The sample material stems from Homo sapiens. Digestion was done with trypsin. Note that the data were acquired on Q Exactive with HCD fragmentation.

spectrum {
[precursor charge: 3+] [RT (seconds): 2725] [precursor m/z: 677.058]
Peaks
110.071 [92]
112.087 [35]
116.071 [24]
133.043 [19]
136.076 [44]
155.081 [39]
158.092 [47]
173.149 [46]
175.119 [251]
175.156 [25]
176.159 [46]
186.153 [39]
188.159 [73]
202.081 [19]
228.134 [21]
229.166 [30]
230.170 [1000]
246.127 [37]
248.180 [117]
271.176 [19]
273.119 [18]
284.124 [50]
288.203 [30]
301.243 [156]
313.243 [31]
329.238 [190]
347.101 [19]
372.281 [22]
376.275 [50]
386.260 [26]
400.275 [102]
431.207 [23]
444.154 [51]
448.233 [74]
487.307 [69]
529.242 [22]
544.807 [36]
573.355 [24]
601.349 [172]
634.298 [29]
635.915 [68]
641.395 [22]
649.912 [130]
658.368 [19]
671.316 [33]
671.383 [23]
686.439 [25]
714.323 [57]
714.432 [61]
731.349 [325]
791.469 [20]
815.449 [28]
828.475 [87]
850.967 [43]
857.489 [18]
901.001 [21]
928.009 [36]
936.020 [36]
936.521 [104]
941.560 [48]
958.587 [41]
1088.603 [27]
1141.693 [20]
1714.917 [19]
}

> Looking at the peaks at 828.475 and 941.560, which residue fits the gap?
Gap: 113.085 | Match: leucine or isoleucine (L/I) | Residue mass: 113.084

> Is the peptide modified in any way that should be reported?
Yes, namely a TMT 6/10/11-plex tag on the N-terminus, a TMT 6/10/11-plex tag on K8 and carbamidomethylation on C12.

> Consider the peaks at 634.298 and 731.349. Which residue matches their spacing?
Observed difference: 97.051. Matching residue: proline (P). Residue mass: 97.053.

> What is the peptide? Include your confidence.
[TMT6plex]-VASNLNLK[TMT6plex]PGEC[Carbamidomethyl]LR
P(correct): 99%
Also possible: none

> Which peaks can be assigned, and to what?
  230.17 cleaved tag
  731.35 y(6)
  175.12 y(1)
  329.24 b(1)
  601.35 b(4)
  301.24 a(1)
  649.91 b(8)^2+
  400.28 b(2)
  828.48 b(6)
  448.23 y(3)
  487.31 b(3)
  714.43 b(5)
  714.32 y(6)-NH3
  444.15 int(PGEC[Carbamidomethyl])
  284.12 int(PGE)
  941.56 b(7)
  158.09 y(1)-NH3
  850.97 y(13)^2+
  155.08 int(PG)
  544.81 y(7)^2+
  112.09 R-NH3 immonium
  288.20 y(2)
  634.30 y(5)
  815.45 y(12)^2+
  1088.60 y(7)
  686.44 a(5)
  573.36 a(4)
  431.21 y(3)-NH3
  671.38 precursor-NH3^3+
  372.28 a(2)
  641.40 b(8)-NH3^2+
  228.13 int(NL)
  791.47 b(11)^2+
  271.18 y(2)-NH3
  658.37 y(9)^2+
  347.10 int(GEC[Carbamidomethyl])
  202.08 int(SN)
  133.04 C(cam) immonium
  273.12 int(ASN)

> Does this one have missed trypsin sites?
No, none.

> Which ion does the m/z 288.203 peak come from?
m/z 288.203 is labelled y(2), which refers to the last 2 residues (LR), charge 1+.

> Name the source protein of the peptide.
Galectin-1 (LGALS1, P09382), residues 6 to 19.